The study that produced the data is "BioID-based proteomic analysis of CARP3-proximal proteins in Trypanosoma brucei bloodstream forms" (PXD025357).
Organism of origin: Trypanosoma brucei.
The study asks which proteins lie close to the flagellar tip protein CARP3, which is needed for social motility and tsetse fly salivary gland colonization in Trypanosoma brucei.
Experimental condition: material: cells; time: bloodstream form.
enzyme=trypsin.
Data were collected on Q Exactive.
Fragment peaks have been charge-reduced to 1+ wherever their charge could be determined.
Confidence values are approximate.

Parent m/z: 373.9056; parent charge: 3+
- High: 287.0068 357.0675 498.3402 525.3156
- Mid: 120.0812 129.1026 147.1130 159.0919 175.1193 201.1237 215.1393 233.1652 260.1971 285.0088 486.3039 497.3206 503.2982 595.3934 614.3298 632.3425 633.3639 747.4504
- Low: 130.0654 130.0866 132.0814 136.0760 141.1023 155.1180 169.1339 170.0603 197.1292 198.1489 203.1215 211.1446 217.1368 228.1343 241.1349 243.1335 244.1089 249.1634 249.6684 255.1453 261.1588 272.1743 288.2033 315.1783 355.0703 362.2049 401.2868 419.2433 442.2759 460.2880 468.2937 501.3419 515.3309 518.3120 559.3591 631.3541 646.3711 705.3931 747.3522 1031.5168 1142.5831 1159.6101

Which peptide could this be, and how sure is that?
ASRPLPPLLR
Confidence in the match: 99%
Not ruled out: none

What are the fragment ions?
175.1193 [y1] | 288.2033 [y2] | 401.2868 [y3] | 498.3402 [y4] | 595.3934 [y5] | 315.1783 [b3] | 525.3156 [b5] | 497.3206 [a5]

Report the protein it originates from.
Ubiquitin fusion degradation protein 2, putative (Tb06.4M18.1010, Q584R0), residues 287 to 296.

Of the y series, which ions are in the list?
y1, y2, y3, y4 and y5.